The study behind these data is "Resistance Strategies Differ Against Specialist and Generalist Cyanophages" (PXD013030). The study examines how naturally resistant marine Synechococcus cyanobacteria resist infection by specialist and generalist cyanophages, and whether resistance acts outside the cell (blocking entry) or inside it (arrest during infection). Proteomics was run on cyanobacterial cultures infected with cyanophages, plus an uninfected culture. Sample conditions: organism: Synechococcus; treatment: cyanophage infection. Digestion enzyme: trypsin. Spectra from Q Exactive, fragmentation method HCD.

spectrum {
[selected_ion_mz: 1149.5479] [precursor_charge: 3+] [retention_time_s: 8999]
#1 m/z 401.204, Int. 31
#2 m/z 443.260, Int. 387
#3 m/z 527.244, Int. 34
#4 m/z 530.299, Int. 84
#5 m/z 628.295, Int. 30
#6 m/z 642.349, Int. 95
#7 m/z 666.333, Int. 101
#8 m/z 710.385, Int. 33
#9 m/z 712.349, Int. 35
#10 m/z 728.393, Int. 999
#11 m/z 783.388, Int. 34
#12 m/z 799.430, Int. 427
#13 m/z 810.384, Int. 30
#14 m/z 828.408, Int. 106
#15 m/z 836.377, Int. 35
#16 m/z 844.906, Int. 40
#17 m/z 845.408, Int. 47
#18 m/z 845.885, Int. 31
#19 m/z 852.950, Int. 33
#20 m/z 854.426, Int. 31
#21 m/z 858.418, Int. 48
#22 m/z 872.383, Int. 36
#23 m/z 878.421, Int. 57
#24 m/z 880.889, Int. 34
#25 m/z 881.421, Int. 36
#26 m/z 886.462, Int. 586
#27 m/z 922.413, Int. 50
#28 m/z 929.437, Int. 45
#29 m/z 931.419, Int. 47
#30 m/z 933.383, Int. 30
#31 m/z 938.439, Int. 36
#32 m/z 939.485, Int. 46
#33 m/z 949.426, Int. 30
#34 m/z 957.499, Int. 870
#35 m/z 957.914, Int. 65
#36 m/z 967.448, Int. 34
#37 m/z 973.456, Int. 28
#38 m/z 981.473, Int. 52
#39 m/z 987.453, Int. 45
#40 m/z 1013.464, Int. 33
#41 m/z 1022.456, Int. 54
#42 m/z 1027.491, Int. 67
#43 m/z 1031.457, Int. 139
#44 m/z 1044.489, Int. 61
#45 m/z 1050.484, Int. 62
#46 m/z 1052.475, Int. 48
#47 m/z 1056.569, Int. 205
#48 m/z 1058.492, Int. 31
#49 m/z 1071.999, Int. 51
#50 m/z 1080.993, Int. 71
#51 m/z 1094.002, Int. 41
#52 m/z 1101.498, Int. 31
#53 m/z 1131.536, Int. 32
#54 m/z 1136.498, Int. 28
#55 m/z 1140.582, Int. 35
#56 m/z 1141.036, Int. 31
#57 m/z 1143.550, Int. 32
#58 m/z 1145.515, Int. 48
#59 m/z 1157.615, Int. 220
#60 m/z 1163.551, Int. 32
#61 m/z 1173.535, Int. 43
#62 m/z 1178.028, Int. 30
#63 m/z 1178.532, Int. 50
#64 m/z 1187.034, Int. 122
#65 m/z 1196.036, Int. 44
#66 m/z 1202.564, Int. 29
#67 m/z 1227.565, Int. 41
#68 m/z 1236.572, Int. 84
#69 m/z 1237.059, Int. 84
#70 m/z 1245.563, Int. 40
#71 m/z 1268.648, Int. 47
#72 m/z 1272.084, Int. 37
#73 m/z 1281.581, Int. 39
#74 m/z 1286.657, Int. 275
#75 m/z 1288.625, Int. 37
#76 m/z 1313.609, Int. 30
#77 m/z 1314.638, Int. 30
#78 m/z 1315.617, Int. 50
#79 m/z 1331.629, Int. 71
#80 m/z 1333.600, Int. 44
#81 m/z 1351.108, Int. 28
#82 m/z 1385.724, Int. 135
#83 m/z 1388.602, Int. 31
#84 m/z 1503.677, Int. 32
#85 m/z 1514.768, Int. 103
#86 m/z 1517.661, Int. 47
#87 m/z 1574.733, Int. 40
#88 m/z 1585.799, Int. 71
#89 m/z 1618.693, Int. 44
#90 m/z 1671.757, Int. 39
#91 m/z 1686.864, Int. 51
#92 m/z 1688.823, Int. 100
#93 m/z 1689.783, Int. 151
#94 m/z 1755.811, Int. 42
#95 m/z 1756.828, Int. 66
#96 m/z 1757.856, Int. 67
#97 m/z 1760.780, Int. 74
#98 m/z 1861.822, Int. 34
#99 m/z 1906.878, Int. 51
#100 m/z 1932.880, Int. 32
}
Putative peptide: ADPKDTTVTDENTETAATAEVETVASAPTSPAQK
ID confidence: firm
Modified residues: none; Formula: C142H232N38O61; Calculated mass: 3445.6220 Da; Mass error: -0.0 ppm; Explained intensity: 73%; Bonds covered: 21 of 33; Precursor neutral mass: 3445.622 Da; Stretches of unproven order: A1-D5, T7-V8, T9-D10, N12-T13, P28-T29, P31-K34
Fragment assignments: y7 at 728.393; y10 at 957.499; y9 at 886.462; y8 at 799.430; y4 at 443.260; y13 at 1286.657; y12 at 1157.615; y11 at 1056.569; b20++ at 1031.457; y14 at 1385.724; b23-H2O++ at 1187.034; b8 at 828.408; y15 at 1514.768; int(PKDTTV) at 642.349; b24-NH3++ at 1237.059; y5 at 530.299; b24-H2O++ at 1236.572; b17 at 1760.780; y16 at 1585.799; b21++ at 1080.993; b10 at 1044.489; b20-H2O++ at 1022.456; y17 at 1686.864; b21-H2O++ at 1071.999; b18-H2O++ at 922.413; b22++ at 1145.515; y13-H2O at 1268.648; b18++ at 931.419; b14 at 1517.661; y10-H2O at 939.485; b23++ at 1196.036; b15 at 1618.693; b11 at 1173.535; b24++ at 1245.563; b25-H2O++ at 1272.084; b17-NH3++ at 872.383; y12-NH3 at 1140.582; b16-H2O++ at 836.377; b17++ at 880.889; b5 at 527.244; b18 at 1861.822; y7-H2O at 710.385; prec-H2O+++ at 1143.550; b19 at 1932.880; int(TAEV) at 401.204; b13 at 1388.602; b6 at 628.295; b27-H2O++ at 1351.108; b22-H2O++ at 1136.498